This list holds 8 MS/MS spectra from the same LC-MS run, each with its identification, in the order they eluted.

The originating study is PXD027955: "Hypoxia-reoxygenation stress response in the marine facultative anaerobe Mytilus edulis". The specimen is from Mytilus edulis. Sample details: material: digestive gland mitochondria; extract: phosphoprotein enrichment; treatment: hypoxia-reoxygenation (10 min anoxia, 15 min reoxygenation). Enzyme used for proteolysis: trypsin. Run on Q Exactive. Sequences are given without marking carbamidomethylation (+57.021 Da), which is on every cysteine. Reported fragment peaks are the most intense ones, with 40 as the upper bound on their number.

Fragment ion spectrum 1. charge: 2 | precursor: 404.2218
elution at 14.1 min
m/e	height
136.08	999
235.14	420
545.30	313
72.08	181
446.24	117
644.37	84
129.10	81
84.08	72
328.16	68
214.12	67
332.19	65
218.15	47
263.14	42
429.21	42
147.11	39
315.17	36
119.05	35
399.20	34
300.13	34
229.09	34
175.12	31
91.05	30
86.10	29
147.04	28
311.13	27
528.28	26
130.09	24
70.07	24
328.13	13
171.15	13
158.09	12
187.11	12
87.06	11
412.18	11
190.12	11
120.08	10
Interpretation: YVVNNAK [very high]
Peak annotations: {"72.08": "immonium V", "84.08": "immonium K-NH3", "87.06": "immonium N", "129.10": "y1-H2O", "130.09": "y1-NH3", "136.08": "immonium Y", "147.11": "y1", "214.12": "int. VN", "218.15": "y2", "229.09": "int. NN", "235.14": "a2", "263.14": "b2", "300.13": "int. NNA", "315.17": "y3-NH3", "328.16": "int. VNN", "332.19": "y3", "399.20": "int. VNNA", "429.21": "y4-NH3", "446.24": "y4", "528.28": "y5-NH3", "545.30": "y5", "644.37": "y6"}

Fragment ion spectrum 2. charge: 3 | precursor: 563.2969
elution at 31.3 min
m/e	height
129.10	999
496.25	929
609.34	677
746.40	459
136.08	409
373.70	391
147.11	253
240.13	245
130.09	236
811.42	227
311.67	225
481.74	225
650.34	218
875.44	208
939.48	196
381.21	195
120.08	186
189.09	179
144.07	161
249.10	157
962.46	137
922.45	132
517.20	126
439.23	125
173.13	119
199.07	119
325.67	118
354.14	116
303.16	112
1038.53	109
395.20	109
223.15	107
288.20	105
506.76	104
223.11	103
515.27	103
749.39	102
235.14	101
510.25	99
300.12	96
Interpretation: KQQQHVQSTLESFK [high]
Peak annotations: {"120.08": "b2-H2O 2+", "129.10": "y1-H2O", "130.09": "y1-NH3", "147.11": "y1", "240.13": "b2-NH3", "325.67": "b5 2+", "381.21": "y3", "439.23": "b7 2+", "496.25": "b4-NH3", "510.25": "y4", "650.34": "b5", "749.39": "b6", "811.42": "y7", "922.45": "y8-NH3", "939.48": "y8", "1038.53": "y9"}

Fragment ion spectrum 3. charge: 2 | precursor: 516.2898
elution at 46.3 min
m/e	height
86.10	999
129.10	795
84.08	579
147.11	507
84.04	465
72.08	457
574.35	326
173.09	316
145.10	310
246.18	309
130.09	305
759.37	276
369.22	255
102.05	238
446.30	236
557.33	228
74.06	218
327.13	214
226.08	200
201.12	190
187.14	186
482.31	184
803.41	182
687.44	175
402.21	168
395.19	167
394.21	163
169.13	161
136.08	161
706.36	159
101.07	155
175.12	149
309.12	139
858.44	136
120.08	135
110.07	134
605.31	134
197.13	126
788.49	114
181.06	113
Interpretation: ENTLQTVVK [very high]
Peak annotations: {"72.08": "immonium V", "74.06": "immonium T", "84.04": "immonium E-H2O", "84.08": "immonium K-NH3", "86.10": "immonium L/I", "101.07": "immonium Q", "102.05": "a1", "129.10": "y1-H2O", "130.09": "y1-NH3", "147.11": "y1", "201.12": "int. TV", "226.08": "b2-H2O", "246.18": "y2", "327.13": "b3-H2O", "446.30": "y4", "557.33": "y5-NH3", "574.35": "y5", "687.44": "y6", "788.49": "y7"}

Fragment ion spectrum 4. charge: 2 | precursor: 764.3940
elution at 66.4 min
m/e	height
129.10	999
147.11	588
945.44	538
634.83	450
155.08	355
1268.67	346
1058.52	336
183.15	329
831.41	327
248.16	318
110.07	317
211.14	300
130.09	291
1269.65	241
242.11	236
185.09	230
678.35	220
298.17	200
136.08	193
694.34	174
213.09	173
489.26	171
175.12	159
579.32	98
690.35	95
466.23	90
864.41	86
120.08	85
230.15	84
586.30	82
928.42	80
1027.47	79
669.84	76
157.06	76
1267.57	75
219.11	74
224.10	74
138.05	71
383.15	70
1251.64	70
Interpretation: ATSPLLNHDLSMTK [very high]
Peak annotations: {"110.07": "immonium H", "129.10": "y1-H2O", "130.09": "y1-NH3", "147.11": "y1", "155.08": "b2-H2O", "183.15": "int. PL-CO", "185.09": "int. SP", "211.14": "int. PL", "230.15": "y2-H2O", "242.11": "b3-H2O", "248.16": "y2", "298.17": "int. SPL", "466.23": "y4", "579.32": "y5", "586.30": "y10 2+", "634.83": "y11 2+", "669.84": "y12-NH3 2+", "678.35": "y12 2+", "690.35": "int. PLLNHD", "694.34": "y6", "831.41": "y7", "928.42": "y8-NH3", "945.44": "y8", "1058.52": "y9", "1251.64": "y11-NH3", "1268.67": "y11"}

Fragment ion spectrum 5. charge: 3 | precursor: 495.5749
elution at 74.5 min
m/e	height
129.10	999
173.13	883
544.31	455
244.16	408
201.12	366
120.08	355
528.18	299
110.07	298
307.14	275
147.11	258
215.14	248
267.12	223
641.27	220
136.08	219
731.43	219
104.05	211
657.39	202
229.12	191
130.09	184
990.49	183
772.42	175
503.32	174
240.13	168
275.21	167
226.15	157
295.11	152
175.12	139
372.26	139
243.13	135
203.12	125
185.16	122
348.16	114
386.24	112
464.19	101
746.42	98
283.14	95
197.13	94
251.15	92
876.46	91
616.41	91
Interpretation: TVM[Oxidation]FSMDLGDKPK [very high]
Peak annotations: {"104.05": "immonium M", "120.08": "immonium F", "129.10": "y1-H2O", "130.09": "y1-NH3", "147.11": "y1", "173.13": "a2", "201.12": "b2", "226.15": "y2-H2O", "229.12": "int. DL", "244.16": "y2", "267.12": "int. M[Oxidation]F-CO", "295.11": "int. M[Oxidation]F", "348.16": "b3", "372.26": "y3", "544.31": "y5", "657.39": "y6", "772.42": "y7", "990.49": "y9"}

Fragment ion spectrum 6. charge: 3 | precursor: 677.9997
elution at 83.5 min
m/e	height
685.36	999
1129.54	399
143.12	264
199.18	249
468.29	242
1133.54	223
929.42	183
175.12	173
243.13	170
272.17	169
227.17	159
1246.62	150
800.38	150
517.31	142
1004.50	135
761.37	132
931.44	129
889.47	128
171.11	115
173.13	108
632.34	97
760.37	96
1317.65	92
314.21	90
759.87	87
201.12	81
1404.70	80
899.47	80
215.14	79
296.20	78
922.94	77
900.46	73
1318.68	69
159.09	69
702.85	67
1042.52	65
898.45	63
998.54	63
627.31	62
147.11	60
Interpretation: AVDDLNSALEDKEDLTQR [very high]
Peak annotations: {"143.12": "a2", "171.11": "b2", "175.12": "y1", "517.31": "y4", "627.31": "b12-H2O 2+", "632.34": "y5", "702.85": "y12 2+", "759.87": "y13 2+", "760.37": "y13 2+ iso1", "761.37": "y6", "889.47": "y7", "922.94": "y16-NH3 2+", "929.42": "b17 2+", "931.44": "y16 2+", "1004.50": "y8", "1133.54": "y9", "1246.62": "y10", "1317.65": "y11", "1404.70": "y12"}
Further peaks fit a co-eluting peptide: ILSLEDPGAVGER (2+), giving b2 227.17, b3 314.21, y7 685.36, y10 1042.52, y11 1129.54

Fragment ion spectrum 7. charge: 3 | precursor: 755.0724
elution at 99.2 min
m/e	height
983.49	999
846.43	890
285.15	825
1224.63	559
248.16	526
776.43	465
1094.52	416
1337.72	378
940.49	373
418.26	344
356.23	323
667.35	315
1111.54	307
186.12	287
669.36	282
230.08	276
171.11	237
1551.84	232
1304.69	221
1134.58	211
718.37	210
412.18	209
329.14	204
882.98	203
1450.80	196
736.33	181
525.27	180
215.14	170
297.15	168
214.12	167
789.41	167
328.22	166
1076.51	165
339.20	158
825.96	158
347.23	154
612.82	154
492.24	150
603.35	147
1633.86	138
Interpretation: LGNVDNVTLLLQHGANADAVTK [very high]
Peak annotations: {"171.11": "b2", "186.12": "int. NV-CO", "214.12": "int. NV", "215.14": "int. TL", "230.08": "int. DN", "248.16": "y2", "285.15": "b3", "328.22": "int. TLL", "329.14": "int. NVD", "347.23": "y3", "418.26": "y4", "492.24": "y10 2+", "612.82": "y12 2+", "669.36": "y13 2+", "718.37": "y7", "776.43": "y15 2+", "789.41": "y8", "825.96": "y16 2+", "846.43": "y9", "882.98": "y17 2+", "940.49": "y18 2+", "983.49": "y10", "1094.52": "y11-NH3", "1111.54": "y11", "1224.63": "y12", "1337.72": "y13", "1450.80": "y14", "1551.84": "y15"}

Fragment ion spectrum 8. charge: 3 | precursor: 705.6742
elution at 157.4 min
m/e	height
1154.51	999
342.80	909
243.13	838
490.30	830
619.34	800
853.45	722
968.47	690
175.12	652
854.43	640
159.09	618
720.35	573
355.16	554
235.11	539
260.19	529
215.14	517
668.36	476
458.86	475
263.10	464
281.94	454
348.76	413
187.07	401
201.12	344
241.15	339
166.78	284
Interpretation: IEIESLFEGEDFSETLTR [high]
Peak annotations: {"175.12": "y1", "187.07": "int. EG", "201.12": "int. SL", "215.14": "a2", "235.11": "int. FS", "243.13": "b2", "263.10": "int. DF", "490.30": "y4", "619.34": "y5", "853.45": "y7", "968.47": "y8"}